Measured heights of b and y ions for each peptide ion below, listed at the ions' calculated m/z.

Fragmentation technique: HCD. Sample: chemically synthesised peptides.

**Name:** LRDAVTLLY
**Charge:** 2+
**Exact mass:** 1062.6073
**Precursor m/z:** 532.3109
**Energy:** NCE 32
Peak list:
"182.081","39.0" y_1+
"270.192","1.0" b_2+
"295.165","21.0" y_2+
"328.690","3.0" b_6++
"385.232","4.0" b_7++
"456.257","2.0" b_4+
"555.325","7.0" b_5+
"656.373","34.0" b_6+
"769.457","100.0" b_7+
"882.541","35.0" b_8+
//

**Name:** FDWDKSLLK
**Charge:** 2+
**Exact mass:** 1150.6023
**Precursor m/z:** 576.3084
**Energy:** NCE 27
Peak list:
"147.113","41.7" y_1+
"260.197","16.7" y_2+
"263.103","33.3" b_2+
"445.261","100.0" y_7++
"460.313","16.7" y_4+
"502.774","66.7" y_8++
"564.209","16.7" b_4+
"588.408","25.0" y_5+
"703.435","25.0" y_6+
"889.514","41.7" y_7+
"892.420","8.3" b_7+
"1004.541","16.7" y_8+
"1005.504","25.0" b_8+
//

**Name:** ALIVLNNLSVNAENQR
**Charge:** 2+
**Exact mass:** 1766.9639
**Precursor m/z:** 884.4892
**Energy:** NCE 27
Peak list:
"175.119","9.0" y_1+
"185.128","27.0" b_2+
"298.213","81.0" b_3+
"303.178","7.0" y_2+
"397.281","68.0" b_4+
"417.220","20.0" y_3+
"510.365","15.0" b_5+
"546.263","16.0" y_4+
"617.300","17.0" y_5+
"624.408","5.0" b_6+
"629.810","2.0" y_11++
"686.352","5.0" y_12++
"731.343","60.0" y_6+
"735.887","5.0" y_13++
"738.451","11.0" b_7+
"792.429","2.0" y_14++
"830.411","34.0" y_7+
"851.535","14.0" b_8+
"917.444","100.0" y_8+
"1030.528","37.0" y_9+
"1144.571","37.0" y_10+
"1222.715","2.0" b_12+
"1258.613","77.0" y_11+
"1371.698","50.0" y_12+
"1470.766","16.0" y_13+
"1583.850","1.0" y_14+
//

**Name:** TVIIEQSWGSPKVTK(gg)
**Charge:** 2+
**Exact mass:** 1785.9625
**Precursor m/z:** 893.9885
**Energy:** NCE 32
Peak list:
"201.123","94.0" b_2+
"261.156","23.0" y_1+
"314.207","78.0" b_3+
"362.203","44.0" y_2+
"427.292","16.0" b_4+
"461.272","12.0" y_3+
"556.334","12.0" b_5+
"589.367","11.0" y_4+
"686.420","100.0" y_5+
"773.452","24.0" y_6+
"830.473","57.0" y_7+
"1016.552","40.0" y_8+
"1103.584","55.0" y_9+
"1231.643","28.0" y_10+
"1360.686","37.0" y_11+
"1473.770","32.0" y_12+
//

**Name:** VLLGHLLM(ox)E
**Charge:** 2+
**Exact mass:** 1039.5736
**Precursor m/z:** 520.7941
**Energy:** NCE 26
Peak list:
"148.060","11.0" y_1+
"213.160","46.0" b_2+
"295.096","20.0" y_2+
"326.244","3.0" b_3+
"373.750","2.0" b_7++
"408.180","3.0" y_3+
"414.718","6.0" y_7++
"447.267","9.0" b_8++
"471.260","6.0" y_8++
"520.324","8.0" b_5+
"633.408","7.0" b_6+
"658.323","5.0" y_5+
"715.344","21.0" y_6+
"746.492","20.0" b_7+
"828.428","100.0" y_7+
"893.528","12.0" b_8+
"941.512","17.0" y_8+
//

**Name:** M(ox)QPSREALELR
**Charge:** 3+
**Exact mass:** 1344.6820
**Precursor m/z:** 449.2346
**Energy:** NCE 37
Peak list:
"175.119","40.0" y_1+
"276.101","5.0" b_2+
"288.203","78.0" y_2+
"417.246","18.0" y_3+
"443.759","4.0" y_7++
"487.275","16.0" y_8++
"530.330","14.0" y_4+
"535.801","100.0" y_9++
"599.831","5.0" y_10++
"601.367","14.0" y_5+
"730.409","15.0" y_6+
//

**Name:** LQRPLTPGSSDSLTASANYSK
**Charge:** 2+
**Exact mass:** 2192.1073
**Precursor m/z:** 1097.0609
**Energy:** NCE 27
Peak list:
"147.113","18.8" y_1+
"234.145","53.1" y_2+
"397.208","46.9" y_3+
"398.251","75.0" b_3+
"511.251","46.9" y_4+
"582.288","28.1" y_5+
"608.388","18.8" b_5+
"669.320","71.9" y_6+
"709.436","100.0" b_6+
"740.357","28.1" y_7+
"841.405","37.5" y_8+
"898.961","34.4" b_18++
"976.490","25.0" y_19++
"980.492","65.6" b_19++
"1041.521","90.6" y_10+
"1152.601","81.2" b_11+
"1352.717","40.6" b_13+
"1453.765","25.0" b_14+
"1484.686","62.5" y_15+
"1524.802","50.0" b_15+
"1611.834","21.9" b_16+
"1682.871","34.4" b_17+
"1795.871","40.6" y_18+
"1796.914","56.2" b_18+
//

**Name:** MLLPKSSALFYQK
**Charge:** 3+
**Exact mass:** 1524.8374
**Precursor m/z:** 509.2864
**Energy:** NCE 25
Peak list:
"147.113","4.0" y_1+
"245.132","39.0" b_2+
"275.171","2.0" y_2+
"293.155","4.0" y_4++
"349.697","2.0" y_5++
"358.216","6.0" b_3+
"414.736","2.0" b_8++
"438.235","10.0" y_3+
"536.295","11.0" y_9++
"584.822","86.0" y_10++
"641.364","100.0" y_11++
"697.906","42.0" y_12++
"769.424","2.0" y_6+
"828.465","8.0" b_8+
"856.456","2.0" y_7+
"941.549","3.0" b_9+
"943.488","10.0" y_8+
"1071.583","2.0" y_9+
"1168.636","2.0" y_10+
//

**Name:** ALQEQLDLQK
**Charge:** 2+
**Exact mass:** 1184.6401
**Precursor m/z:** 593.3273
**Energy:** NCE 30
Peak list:
"147.113","29.0" y_1+
"185.128","47.0" b_2+
"275.171","18.0" y_2+
"313.187","25.0" b_3+
"372.716","4.0" y_6++
"388.255","29.0" y_3+
"442.230","9.0" b_4+
"501.267","18.0" y_8++
"503.282","56.0" y_4+
"557.809","8.0" y_9++
"570.288","5.0" b_5+
"616.366","46.0" y_5+
"683.372","4.0" b_6+
"744.425","44.0" y_6+
"798.399","4.0" b_7+
"873.468","100.0" y_7+
"911.483","2.0" b_8+
"1001.526","61.0" y_8+
"1114.610","2.0" y_9+
//

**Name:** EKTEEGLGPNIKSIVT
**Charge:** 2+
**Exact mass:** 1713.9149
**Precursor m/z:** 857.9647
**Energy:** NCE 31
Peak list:
"120.066","8.3" y_1+
"219.134","58.3" y_2+
"258.145","52.8" b_2+
"359.193","36.1" b_3+
"436.266","5.6" y_8++
"488.235","25.0" b_4+
"547.345","61.1" y_5+
"584.796","5.6" b_11++
"617.278","41.7" b_5+
"648.843","19.4" b_12++
"660.429","11.1" y_6+
"692.359","100.0" b_13++
"748.901","66.7" b_14++
"787.383","66.7" b_7+
"793.443","19.4" y_15++
"798.436","94.4" b_15++
"844.405","25.0" b_8+
"871.525","27.8" y_8+
"928.546","61.1" y_9+
"1041.630","11.1" y_10+
"1055.500","25.0" b_10+
"1098.652","44.4" y_11+
"1168.584","72.2" b_11+
"1227.694","19.4" y_12+
"1296.679","25.0" b_12+
"1356.737","19.4" y_13+
"1383.711","8.3" b_13+
"1457.785","27.8" y_14+
"1496.796","11.1" b_14+
//

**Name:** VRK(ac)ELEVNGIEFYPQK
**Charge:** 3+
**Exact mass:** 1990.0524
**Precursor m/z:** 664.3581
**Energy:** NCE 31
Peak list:
"147.113","25.0" y_1+
"372.224","100.0" y_3+
"399.229","16.0" b_6++
"448.764","4.0" b_7++
"534.296","28.0" b_9++
"535.287","22.0" y_4+
"555.325","28.0" b_4+
"668.409","22.0" b_5+
"682.356","25.0" y_5+
"797.452","93.0" b_6+
"811.398","65.0" y_6+
"896.520","32.0" b_7+
"924.483","10.0" y_7+
"981.504","23.0" y_8+
"1010.563","12.0" b_8+
"1067.584","55.0" b_9+
"1095.547","18.0" y_9+
//

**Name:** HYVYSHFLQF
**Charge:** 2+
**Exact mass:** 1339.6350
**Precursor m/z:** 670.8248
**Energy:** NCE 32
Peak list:
"166.086","60.0" y_1+
"294.145","13.0" y_2+
"301.130","48.0" b_2+
"394.180","100.0" b_6++
"400.198","14.0" b_3+
"467.714","63.0" b_7++
"524.256","26.0" b_8++
"563.261","10.0" b_4+
"588.285","16.0" b_9++
"650.293","33.0" b_5+
"691.356","8.0" y_5+
"787.352","30.0" b_6+
"934.421","17.0" b_7+
"1040.520","9.0" y_8+
"1047.505","10.0" b_8+
"1203.583","8.0" y_9+
//